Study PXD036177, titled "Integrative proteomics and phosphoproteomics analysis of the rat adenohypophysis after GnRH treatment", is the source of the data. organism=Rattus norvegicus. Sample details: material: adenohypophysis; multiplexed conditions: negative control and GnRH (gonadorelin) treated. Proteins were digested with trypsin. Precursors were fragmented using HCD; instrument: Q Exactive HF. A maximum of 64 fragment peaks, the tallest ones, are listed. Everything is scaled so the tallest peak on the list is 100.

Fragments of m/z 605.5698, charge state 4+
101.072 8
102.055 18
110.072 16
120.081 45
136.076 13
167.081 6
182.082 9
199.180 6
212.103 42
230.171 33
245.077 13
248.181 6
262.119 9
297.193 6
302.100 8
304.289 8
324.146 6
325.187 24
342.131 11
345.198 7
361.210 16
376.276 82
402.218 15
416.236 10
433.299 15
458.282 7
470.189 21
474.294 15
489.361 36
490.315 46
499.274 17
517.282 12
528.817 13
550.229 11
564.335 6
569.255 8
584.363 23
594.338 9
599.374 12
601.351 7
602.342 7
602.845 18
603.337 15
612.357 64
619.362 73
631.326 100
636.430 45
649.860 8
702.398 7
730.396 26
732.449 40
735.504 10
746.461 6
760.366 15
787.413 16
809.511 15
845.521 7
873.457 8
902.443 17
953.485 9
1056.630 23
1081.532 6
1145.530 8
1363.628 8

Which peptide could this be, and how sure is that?
[+229.1629]-DATNVGDEGGFAPNILENK[+229.1629] - 99%

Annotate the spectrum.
{"102.06": "immonium E", "120.08": "immonium F", "212.10": "int(PN)", "230.17": "cleaved tag", "245.08": "int(DE)", "262.12": "int(GGF)", "302.10": "int(GDE)", "325.19": "int(PNI)", "345.20": "b(1)", "376.28": "y(1)", "416.24": "b(2)", "490.32": "y(2)", "499.27": "b(3)-18", "517.28": "b(3)", "528.82": "y(7)^2", "564.34": "y(8)^2", "601.35": "y(3)-18", "602.34": "y(3)-17", "619.36": "y(3)", "631.33": "b(4)", "702.40": "a(5)", "730.40": "b(5)", "732.45": "y(4)", "787.41": "b(6)", "902.44": "b(7)", "1056.63": "y(7)", "1145.53": "b(10)", "1363.63": "b(12)"}

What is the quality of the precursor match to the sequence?
The theoretical value, m/z 605.5681, yields a relative error of +2.8 ppm.

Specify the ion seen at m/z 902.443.
m/z 902.443 is labelled b(7), which refers to the first 7 residues (DATNVGD), charge 1+.

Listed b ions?
b1, b2, b3, b4, b5, b6, b7, b10 and b12.

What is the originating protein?
Alpha-enolase (Eno1, P04764), residues 203 to 221 (other genes whose proteins hold it: 3).